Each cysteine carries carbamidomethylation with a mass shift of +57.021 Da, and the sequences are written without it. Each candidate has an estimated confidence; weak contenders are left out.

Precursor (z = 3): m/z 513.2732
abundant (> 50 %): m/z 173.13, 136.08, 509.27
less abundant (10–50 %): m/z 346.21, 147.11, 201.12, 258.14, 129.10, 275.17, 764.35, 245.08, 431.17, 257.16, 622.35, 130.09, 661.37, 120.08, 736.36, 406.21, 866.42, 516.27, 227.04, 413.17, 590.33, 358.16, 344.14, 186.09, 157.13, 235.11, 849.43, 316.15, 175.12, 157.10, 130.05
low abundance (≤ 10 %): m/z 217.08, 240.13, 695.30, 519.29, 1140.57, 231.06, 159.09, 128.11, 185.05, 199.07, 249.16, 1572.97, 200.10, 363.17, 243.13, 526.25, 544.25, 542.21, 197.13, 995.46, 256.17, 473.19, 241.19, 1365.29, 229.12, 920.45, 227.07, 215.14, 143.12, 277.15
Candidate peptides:
1. VGQLSEGAIAAIMQK with a sodium ion in place of a proton (+21.982 Da) (unlocalised) | highly likely
From protein: Replication protein A 70 kDa DNA-binding subunit (RPA1, P27694)
Protein's organism: Homo sapiens
Identified fragments: 129.10 -> a2+; 130.09 -> y1-NH3+; 147.11 -> y1+; 157.10 -> b2+; 256.17 -> internal AIA; 257.16 -> a3+; 258.14 -> y2-NH3+; 275.17 -> y2+; 406.21 -> y3+; 519.29 -> y4+; 590.33 -> y5+; 661.37 -> y6+; 736.36 -> a8+; 764.35 -> b8+; 1140.57 -> y11+

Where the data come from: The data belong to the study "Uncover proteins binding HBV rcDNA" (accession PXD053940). The sample derives from Homo sapiens. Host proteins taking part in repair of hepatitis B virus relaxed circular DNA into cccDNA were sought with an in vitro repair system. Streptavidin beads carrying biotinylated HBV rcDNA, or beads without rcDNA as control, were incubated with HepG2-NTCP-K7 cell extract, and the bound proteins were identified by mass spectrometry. Digestion enzyme: trypsin. These are HCD spectra acquired on Orbitrap Exploris 480.